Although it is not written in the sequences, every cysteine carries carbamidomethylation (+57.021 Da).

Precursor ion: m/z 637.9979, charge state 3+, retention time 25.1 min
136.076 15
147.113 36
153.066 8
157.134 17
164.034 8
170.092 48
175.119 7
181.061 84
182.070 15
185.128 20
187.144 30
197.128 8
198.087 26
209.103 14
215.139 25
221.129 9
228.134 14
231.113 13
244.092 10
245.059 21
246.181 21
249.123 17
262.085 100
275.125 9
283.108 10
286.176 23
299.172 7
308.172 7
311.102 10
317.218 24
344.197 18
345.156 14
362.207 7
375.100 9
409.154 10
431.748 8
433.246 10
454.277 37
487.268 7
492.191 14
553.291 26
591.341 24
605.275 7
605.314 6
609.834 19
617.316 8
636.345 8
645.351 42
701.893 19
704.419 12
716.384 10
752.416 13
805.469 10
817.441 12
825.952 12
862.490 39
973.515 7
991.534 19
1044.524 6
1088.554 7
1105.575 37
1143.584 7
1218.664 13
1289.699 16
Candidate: NM[+15.9949]FTIALNEGTLHHAVK - 99%
Calculated monoisotopic mass: 1910.9673 Da
Ions assigned:
- 147.113: y(1)
- 157.134: int IA-CO
- 185.128: int IA
- 187.144: int TI-CO
- 197.128: int TI-H2O
- 198.087: b(2)-CH4SO
- 209.103: int HA
- 215.139: int TI
- 221.129: int FT-CO
- 228.134: int LN
- 231.113: int FT-H2O
- 244.092: int NE
- 245.059: b(2)-NH3
- 246.181: y(2)
- 249.123: int FT
- 262.085: b(2)
- 275.125: int HH
- 286.176: int TIA
- 299.172: int ALN
- 308.172: int HAV
- 317.218: y(3)
- 344.197: y(6)-NH3^2
- 345.156: b(3)-CH4SO
- 362.207: int FTI
- 409.154: b(3)
- 431.748: y(8)^2
- 433.246: int FTIA
- 454.277: y(4)
- 487.268: y(9)-H2O^2
- 492.191: b(4)-H2O
- 553.291: y(10)^2
- 591.341: y(5)
- 605.275: b(5)-H2O
- 609.834: y(11)^2
- 636.345: y(12)-H2O^2
- 645.351: y(12)^2
- 701.893: y(13)^2
- 704.419: y(6)
- 752.416: y(14)^2
- 805.469: y(7)
- 817.441: y(15)-NH3^2
- 825.952: y(15)^2
- 862.490: y(8)
- 973.515: y(9)-H2O
- 991.534: y(9)
- 1088.554: y(10)-NH3
- 1105.575: y(10)
- 1218.664: y(11)
- 1289.699: y(12)

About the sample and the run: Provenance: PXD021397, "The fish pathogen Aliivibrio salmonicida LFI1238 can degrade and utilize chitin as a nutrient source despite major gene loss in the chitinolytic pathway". The sample derives from Aliivibrio salmonicida LFI1238. Sample details: strain: LFI1238; medium: minimal medium with 1% beta-chitin as sole carbon source; time: mid-exponential phase. Digestion protease: trypsin. The measurements used Q Exactive as the mass spectrometer and HCD for fragmentation.